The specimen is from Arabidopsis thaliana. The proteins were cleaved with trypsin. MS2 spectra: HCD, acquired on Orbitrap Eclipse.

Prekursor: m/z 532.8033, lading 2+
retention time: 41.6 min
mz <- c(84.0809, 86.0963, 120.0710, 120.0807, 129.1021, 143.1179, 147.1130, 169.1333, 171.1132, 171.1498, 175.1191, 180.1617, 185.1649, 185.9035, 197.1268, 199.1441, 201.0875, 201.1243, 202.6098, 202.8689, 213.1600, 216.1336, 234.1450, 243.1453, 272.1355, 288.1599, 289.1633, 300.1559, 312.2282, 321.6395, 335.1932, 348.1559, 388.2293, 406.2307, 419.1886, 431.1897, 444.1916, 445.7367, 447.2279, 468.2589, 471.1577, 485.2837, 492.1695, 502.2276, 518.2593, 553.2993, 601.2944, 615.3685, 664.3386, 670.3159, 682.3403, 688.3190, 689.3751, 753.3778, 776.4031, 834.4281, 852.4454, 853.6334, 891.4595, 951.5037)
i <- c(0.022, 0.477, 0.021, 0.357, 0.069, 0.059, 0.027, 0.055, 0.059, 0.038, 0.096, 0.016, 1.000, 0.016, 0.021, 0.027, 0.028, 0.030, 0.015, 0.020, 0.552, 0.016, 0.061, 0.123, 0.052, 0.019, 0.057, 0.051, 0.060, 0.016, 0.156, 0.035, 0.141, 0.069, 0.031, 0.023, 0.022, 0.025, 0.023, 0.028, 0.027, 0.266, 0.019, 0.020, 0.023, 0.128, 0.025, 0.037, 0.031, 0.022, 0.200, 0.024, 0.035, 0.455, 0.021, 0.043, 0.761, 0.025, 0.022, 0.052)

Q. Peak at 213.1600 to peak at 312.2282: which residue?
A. Taking the difference yields 99.0682, in agreement with valine (V), residue mass 99.0684.

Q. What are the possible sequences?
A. LVVAEFATSK (very strong)

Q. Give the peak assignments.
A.
- a2, 185.1649
- y8, 852.4454
- b2, 213.1600
- imm L/I, 86.0963
- y7, 753.3778
- imm F, 120.0807
- y6, 682.3403
- y3, 335.1932
- y5, 553.2993
- y1-18, 129.1021
- y4, 406.2307
- y2, 234.1450
- b3, 312.2282
- int VA, 171.1132
- int VA-28, 143.1179
- int VAE, 300.1559
- int VV-28, 171.1498
- int AEF, 348.1559
- int AE, 201.0875
- int VV, 199.1441
- y1, 147.1130
- imm K-17, 84.0809
- y2-18, 216.1336

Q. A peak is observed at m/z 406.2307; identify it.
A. Assignment for m/z 406.2307: y4, i.e. the last 4 residues (ATSK), charge 1+.

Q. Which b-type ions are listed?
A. b2 and b3.

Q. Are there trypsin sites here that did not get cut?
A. Missed sites: 0.